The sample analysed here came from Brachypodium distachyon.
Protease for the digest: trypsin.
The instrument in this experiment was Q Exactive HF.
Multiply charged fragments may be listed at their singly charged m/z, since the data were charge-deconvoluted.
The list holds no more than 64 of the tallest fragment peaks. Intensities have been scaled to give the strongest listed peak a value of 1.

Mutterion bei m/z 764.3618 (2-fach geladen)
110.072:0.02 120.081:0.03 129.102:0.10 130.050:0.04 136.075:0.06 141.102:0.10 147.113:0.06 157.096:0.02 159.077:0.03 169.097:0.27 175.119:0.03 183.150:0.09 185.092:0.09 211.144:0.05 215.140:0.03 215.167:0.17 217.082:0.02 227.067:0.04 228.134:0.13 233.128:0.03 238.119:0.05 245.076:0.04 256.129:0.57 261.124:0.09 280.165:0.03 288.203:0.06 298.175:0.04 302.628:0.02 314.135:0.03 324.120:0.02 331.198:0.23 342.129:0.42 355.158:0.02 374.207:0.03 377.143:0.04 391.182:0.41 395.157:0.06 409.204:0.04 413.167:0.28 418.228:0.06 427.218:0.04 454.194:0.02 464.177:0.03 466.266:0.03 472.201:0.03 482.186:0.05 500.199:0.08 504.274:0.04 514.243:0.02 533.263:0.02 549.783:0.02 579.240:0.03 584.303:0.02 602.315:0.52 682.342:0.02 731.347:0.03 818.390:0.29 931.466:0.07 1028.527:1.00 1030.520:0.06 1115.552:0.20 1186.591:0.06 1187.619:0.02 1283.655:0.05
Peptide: (+27.99)-SEPASPISEPSSPSK
Posterior probability: 0.50
Lower-ranked matches: S(+27.99)EPASPISEPSSPSK (0.40)
Precursor neutral mass: 1526.709 Da
What each peak is (top candidate): y1-H2O 129.102, internal PA-CO 141.102, y1 147.113, internal SP-CO 157.096, internal AS 159.077, internal PA 169.097, internal PI-CO 183.150, internal SP 185.092, internal PI 211.144, a2 217.082, b2-H2O 227.067, internal PAS-H2O 238.119, b2 245.076, internal PAS 256.129, internal SPI-H2O 280.165, internal SPI 298.175, a3 314.135, b3-H2O 324.120, y3 331.198, b3 342.129, b4-H2O 395.157, b4 413.167, y4 418.228, internal PISE 427.218, internal PASPI 466.266, a5 472.201, b5-H2O 482.186, b5 500.199, b6-H2O 579.240, y6-H2O 584.303, y6 602.315, y8 818.390, y9 931.466, y10 1028.527, y11 1115.552, y12 1186.591, y13 1283.655